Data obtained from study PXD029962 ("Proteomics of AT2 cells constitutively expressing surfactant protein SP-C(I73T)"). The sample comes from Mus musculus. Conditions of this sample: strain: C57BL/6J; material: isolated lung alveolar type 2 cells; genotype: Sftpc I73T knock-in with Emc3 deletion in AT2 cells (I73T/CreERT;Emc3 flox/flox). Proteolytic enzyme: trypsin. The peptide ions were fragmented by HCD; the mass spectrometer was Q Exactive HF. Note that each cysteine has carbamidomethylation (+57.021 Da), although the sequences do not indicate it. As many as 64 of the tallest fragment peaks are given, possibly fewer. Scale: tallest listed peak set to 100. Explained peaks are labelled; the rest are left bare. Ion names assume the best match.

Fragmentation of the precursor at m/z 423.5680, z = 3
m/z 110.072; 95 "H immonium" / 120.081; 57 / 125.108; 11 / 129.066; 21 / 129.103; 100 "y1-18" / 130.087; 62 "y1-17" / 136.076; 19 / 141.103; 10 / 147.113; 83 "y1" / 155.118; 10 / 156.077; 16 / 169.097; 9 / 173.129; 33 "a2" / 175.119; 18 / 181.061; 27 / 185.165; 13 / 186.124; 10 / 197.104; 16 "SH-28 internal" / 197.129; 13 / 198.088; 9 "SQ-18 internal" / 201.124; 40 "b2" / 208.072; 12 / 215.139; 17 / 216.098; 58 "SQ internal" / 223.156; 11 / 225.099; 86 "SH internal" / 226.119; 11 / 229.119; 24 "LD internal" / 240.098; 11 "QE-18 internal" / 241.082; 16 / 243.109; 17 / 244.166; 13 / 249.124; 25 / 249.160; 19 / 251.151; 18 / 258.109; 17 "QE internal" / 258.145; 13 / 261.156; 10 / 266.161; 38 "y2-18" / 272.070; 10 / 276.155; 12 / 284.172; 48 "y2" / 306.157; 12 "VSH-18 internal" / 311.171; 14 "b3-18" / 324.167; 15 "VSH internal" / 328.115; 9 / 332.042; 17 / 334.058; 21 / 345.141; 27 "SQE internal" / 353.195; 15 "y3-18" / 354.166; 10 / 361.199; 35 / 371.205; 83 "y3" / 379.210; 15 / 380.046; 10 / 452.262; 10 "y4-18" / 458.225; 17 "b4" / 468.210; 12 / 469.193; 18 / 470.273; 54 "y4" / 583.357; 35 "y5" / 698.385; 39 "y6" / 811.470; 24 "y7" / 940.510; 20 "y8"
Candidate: LSQELDLVSHK, high
Mods: none
Molecular formula: C55H93N15O19
Bonds covered: 9 of 10
Protein: Nucleobindin-2 (Nucb2, P81117)
Position in protein: 88-98
Organism: Mus musculus
Measured neutral mass: 1267.682 Da
Stretches of unproven order: L1-S2